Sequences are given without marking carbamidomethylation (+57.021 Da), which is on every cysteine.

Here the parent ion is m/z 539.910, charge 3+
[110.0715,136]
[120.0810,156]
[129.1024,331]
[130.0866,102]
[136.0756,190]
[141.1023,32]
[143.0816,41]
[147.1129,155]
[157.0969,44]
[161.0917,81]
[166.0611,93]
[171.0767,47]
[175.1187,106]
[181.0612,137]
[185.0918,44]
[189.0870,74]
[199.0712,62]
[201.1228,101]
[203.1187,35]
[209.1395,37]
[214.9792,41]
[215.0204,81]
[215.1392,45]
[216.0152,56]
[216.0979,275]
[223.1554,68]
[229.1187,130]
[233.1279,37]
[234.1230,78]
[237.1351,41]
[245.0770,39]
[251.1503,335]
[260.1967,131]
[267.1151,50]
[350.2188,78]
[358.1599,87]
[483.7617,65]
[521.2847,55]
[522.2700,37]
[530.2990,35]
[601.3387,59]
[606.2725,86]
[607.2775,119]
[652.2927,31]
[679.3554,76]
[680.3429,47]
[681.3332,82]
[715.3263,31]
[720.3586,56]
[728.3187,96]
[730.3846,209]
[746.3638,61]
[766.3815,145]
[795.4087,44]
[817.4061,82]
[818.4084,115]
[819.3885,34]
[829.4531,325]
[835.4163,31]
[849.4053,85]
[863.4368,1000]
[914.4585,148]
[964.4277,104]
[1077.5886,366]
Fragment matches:
- 147.1129: y1
- 233.1279: y4^2
- 522.2700: y5
- 680.3429: y7
- 715.3263: y13^2
- 189.0870: b2
- 129.1024: y1-H2O
- 130.0866: y1-NH3
- 171.0767: b2-H2O
- 161.0917: a2
- 120.0810: imm. F
- 136.0756: imm. Y
Best candidate: TSEEDYGRGTGGFNK, 90%
Modifications: none; Formula: C67H100N20O27; Backbone bonds with an ion: 5 of 14; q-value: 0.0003; Protein match: Uncharacterized protein (BRADI_5g10040v3, I1IXQ5); Residues: 25-39; Species: Brachypodium distachyon; Observed mass: 1616.708 Da

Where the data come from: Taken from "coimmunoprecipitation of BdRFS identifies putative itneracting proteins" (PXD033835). Sample origin: Brachypodium distachyon. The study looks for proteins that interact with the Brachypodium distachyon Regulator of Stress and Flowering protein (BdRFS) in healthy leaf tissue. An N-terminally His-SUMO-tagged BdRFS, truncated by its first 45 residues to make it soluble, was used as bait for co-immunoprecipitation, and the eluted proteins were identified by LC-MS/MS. Conditions of this sample: material: leaf; health: healthy; extract: co-immunoprecipitation eluate, in-gel trypsin digest. Digestion: trypsin. The peptides were measured on Q Exactive HF. Charge deconvolution was applied to those fragments whose charge was readable.